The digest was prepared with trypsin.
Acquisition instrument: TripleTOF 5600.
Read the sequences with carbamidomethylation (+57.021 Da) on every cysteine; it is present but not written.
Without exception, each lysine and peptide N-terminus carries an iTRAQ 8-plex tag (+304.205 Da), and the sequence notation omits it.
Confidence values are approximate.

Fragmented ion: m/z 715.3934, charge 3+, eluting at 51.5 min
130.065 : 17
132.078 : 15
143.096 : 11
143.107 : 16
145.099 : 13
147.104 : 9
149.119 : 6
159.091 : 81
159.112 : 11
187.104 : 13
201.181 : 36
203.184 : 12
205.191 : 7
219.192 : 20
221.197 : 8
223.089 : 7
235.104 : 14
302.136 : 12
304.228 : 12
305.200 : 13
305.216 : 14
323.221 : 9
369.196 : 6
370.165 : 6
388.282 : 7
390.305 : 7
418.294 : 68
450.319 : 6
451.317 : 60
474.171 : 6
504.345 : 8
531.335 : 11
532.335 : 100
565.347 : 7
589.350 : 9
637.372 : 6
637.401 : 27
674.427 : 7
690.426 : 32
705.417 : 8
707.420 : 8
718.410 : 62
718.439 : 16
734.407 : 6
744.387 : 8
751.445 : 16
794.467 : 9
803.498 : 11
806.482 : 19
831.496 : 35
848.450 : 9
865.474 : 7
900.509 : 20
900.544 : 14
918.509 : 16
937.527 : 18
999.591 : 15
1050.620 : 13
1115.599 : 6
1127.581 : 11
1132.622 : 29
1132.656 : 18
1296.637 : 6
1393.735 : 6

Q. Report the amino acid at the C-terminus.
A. Lysine (K)

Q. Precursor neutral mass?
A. Applying (m/z − 1.00728) × 3 yields 2143.158 Da.

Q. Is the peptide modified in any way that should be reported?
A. Negative.

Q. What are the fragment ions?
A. 451.32 [y1 +K] | 637.40 [y2 +W] | 751.45 [y3 +N] | 865.47 [y4 +N] | 1127.58 [y6 +DF] | 418.29 [b1 +L] | 532.34 [b2 +N] | 718.41 [b3 +W] | 831.50 [b4 +L] | 1132.62 [b7 +SVD] | 1393.74 [b9 +FN] | 734.41 [y3-17] | 848.45 [y4-17] | 1296.64 [y8-17] | 900.51 [b5-18] | 999.59 [b6-18] | 1115.60 [b7-17] | 390.31 [a1] | 504.35 [a2] | 690.43 [a3] | 803.50 [a4] | 159.11 [int. SV-28] | 187.10 [int. SV] | 159.09 [Imm-W]

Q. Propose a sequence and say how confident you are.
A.
1) LNWLSVDFNNWK	high